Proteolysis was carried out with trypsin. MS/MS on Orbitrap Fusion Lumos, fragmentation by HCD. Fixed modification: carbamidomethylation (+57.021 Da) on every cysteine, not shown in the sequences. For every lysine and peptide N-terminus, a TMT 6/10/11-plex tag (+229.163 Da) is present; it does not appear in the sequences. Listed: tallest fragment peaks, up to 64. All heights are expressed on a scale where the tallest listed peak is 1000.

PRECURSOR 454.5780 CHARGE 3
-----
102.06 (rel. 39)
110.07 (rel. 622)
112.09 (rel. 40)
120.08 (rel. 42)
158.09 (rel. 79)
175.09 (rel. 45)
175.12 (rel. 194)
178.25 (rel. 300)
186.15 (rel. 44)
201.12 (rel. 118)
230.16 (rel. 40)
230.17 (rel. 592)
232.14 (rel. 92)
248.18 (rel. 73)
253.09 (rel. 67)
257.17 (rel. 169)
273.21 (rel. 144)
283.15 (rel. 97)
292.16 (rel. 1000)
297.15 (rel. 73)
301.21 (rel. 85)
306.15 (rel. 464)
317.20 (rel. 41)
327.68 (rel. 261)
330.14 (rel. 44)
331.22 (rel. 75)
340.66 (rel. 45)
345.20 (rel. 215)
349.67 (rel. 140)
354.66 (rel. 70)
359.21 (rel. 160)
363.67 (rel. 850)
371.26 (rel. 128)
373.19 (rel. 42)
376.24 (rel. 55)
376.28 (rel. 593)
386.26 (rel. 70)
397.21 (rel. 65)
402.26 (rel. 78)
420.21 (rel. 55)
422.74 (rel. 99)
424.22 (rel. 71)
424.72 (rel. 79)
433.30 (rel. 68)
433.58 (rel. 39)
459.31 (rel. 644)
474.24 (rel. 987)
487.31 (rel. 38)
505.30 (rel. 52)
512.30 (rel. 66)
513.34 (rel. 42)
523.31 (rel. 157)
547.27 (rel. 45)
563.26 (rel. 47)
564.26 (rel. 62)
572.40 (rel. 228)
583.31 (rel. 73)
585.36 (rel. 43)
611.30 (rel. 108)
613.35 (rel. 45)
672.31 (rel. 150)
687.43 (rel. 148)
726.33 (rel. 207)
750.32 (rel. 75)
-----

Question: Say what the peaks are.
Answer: imm E at 102.06, imm H at 110.07, intact tag at 230.17, int DH at 253.09, b3-H2O(2+) at 297.15, b3(2+) at 306.15, a1 at 331.22, b4-H2O(2+) at 354.66, b1 at 359.21, b4(2+) at 363.67, y1 at 376.28, b5(2+) at 420.21, y2-CH4SO at 459.31, b2 at 474.24, y2-H2O at 505.30, y2 at 523.31, y3-CH4SO at 572.40, a3 at 583.31, b3 at 611.30, y4-CH4SO at 687.43, b4 at 726.33

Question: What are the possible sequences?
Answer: EDHDLM(ox)K (99%)

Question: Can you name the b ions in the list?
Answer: b1, b2, b3, b4 and b5.

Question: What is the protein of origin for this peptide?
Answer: Uncharacterized protein (Dhaf_2465, B8FU79), residues 140 to 146.

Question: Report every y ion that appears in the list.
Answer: y1 and y2.

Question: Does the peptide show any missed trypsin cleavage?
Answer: No site was missed.